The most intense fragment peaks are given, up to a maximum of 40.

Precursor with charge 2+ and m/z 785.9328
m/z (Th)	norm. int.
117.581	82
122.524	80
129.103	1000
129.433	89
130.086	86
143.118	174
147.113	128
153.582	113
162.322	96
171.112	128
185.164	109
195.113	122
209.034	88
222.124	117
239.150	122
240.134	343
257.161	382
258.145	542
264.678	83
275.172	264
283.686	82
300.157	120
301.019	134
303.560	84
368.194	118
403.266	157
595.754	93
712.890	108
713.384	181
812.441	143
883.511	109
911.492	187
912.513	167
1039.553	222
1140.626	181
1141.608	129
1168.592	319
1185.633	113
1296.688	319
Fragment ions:
  147.113 y1 +K
  275.172 y2 +Q
  403.266 y3 +K
  171.112 b2 +VA
  300.157 b3 +E
  911.492 b8
  1039.553 b9 +Q
  1168.592 b10 +E
  1296.688 b11 +K
  129.103 y1-H2O
  130.086 y1-NH3
  257.161 y2-H2O
  258.145 y2-NH3
  1141.608 y9-NH3
  143.118 a2
Possible peptides:
  VAELNREVQEKQK: near certain, 99%
Modified residues: none
Elemental formula: C66H115N21O23
Mass error: +2.3 ppm
Explained intensity: 58%
Bonds covered: 7 of 12
Protein match: Putative Outer membrane chaperone Skp (Modular protein) (NITMOv2_3539, A0A0K2GG71)
Observed mass: 1569.851 Da
Order not shown by the fragments: V1-A2, L4-V8

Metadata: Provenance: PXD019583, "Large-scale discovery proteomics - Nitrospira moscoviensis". Biological source: Nitrospira moscoviensis. The sample: strain: M-1; genome: NZ_CP011801.1; material: cells; medium: NOB mineral salts medium with nitrite; setting: membrane bioreactor, steady state; extract: membrane protein fraction (DDM solubilised). Digestion of the proteins employed trypsin. Spectra from Q Exactive.